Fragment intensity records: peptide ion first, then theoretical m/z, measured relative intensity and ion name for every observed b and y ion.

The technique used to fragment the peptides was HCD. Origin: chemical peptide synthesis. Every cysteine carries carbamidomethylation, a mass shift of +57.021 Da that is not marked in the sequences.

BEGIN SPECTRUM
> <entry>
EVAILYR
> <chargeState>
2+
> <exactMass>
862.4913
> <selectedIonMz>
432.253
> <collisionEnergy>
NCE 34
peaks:
peak 175.119 / 999 "y1"
peak 229.118 / 101 "b2"
peak 300.155 / 23 "b3"
peak 318.197 / 26 "y5(2+)"
peak 338.182 / 152 "y2"
peak 451.266 / 449 "y3"
peak 564.350 / 114 "y4"
peak 635.388 / 788 "y5"
peak 734.456 / 23 "y6"
END SPECTRUM

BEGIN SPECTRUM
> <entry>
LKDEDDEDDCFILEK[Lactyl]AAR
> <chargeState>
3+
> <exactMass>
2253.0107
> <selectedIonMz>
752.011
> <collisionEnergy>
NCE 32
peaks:
peak 175.119 / 197 "y1"
peak 242.186 / 44 "b2"
peak 246.156 / 169 "y2"
peak 259.158 / 33 "y4(2+)"
peak 301.145 / 7 "b5(2+)"
peak 317.193 / 174 "y3"
peak 323.680 / 42 "y5(2+)"
peak 357.213 / 34 "b3"
peak 380.222 / 109 "y6(2+)"
peak 423.180 / 14 "b7(2+)"
peak 480.693 / 34 "b8(2+)"
peak 517.309 / 407 "y4"
peak 538.207 / 103 "b9(2+)"
peak 601.283 / 22 "b5"
peak 618.222 / 16 "b10(2+)"
peak 646.352 / 530 "y5"
peak 716.310 / 20 "b6"
peak 759.436 / 999 "y6"
peak 804.840 / 30 "b13(2+)"
peak 845.352 / 13 "b7"
peak 872.520 / 406 "y7"
peak 960.379 / 41 "b8"
peak 1019.588 / 148 "y8"
peak 1075.406 / 102 "b9"
END SPECTRUM

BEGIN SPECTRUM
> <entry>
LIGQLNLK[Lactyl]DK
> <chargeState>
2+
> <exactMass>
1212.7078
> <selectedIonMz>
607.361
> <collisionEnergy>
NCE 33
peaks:
peak 147.113 / 105 "y1"
peak 227.175 / 211 "b2"
peak 262.140 / 137 "y2"
peak 284.197 / 28 "b3"
peak 401.737 / 21 "y6(2+)"
peak 412.255 / 28 "b4"
peak 462.256 / 198 "y3"
peak 550.819 / 14 "y9(2+)"
peak 575.340 / 112 "y4"
peak 689.383 / 199 "y5"
peak 802.467 / 334 "y6"
peak 930.525 / 50 "y7"
peak 987.547 / 999 "y8"
peak 1100.631 / 76 "y9"
END SPECTRUM

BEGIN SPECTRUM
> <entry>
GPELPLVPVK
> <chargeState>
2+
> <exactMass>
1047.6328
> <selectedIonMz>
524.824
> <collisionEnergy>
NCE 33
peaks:
peak 147.113 / 145 "y1"
peak 155.081 / 398 "b2"
peak 246.181 / 42 "y2"
peak 284.124 / 752 "b3"
peak 326.723 / 48 "y6(2+)"
peak 343.234 / 999 "y3"
peak 397.208 / 87 "b4"
peak 442.302 / 94 "y4"
peak 494.261 / 8 "b5"
peak 496.313 / 31 "y9(2+)"
peak 555.386 / 28 "y5"
peak 607.345 / 11 "b6"
peak 652.439 / 779 "y6"
peak 706.413 / 22 "b7"
peak 765.523 / 142 "y7"
peak 894.566 / 97 "y8"
END SPECTRUM

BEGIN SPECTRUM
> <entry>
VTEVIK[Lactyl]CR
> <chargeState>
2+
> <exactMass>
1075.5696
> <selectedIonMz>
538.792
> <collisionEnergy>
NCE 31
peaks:
peak 175.119 / 999 "y1"
peak 201.123 / 859 "b2"
peak 324.679 / 75 "y4(2+)"
peak 330.166 / 698 "b3"
peak 429.234 / 166 "b4"
peak 742.435 / 33 "b6"
END SPECTRUM